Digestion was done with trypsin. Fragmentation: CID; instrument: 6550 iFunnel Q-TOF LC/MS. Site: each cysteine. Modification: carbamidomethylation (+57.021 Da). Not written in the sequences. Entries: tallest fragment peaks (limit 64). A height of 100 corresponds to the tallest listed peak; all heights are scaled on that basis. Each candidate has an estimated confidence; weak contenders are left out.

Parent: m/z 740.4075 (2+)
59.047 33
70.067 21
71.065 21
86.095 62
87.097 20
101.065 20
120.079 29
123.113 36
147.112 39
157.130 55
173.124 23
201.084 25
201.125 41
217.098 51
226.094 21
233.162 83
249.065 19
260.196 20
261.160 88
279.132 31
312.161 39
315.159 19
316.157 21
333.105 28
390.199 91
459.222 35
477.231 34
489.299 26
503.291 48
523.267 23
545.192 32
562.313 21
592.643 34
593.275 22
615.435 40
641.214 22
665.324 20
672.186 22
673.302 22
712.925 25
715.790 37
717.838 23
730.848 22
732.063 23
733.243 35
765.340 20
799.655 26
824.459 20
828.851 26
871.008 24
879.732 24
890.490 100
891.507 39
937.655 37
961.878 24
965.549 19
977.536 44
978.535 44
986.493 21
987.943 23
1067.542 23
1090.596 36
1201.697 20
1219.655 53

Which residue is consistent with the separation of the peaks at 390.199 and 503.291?
gap=113.092; residue=leucine or isoleucine (L/I); residue mass=113.084

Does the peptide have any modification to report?
No, there is none to report.

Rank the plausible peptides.
* IFELSPQEYILK, probability 0.99

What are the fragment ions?
890.490 (y7), 390.199 (b3), 261.160 (b2), 233.162 (a2), 86.095 (immonium L/I), 1219.655 (y10), 503.291 (b4), 978.535 (y8+i), 977.536 (y8), 147.112 (y1), 1090.596 (y9), 477.231 (int(FELS)), 120.079 (immonium F), 70.067 (immonium P), 260.196 (y2)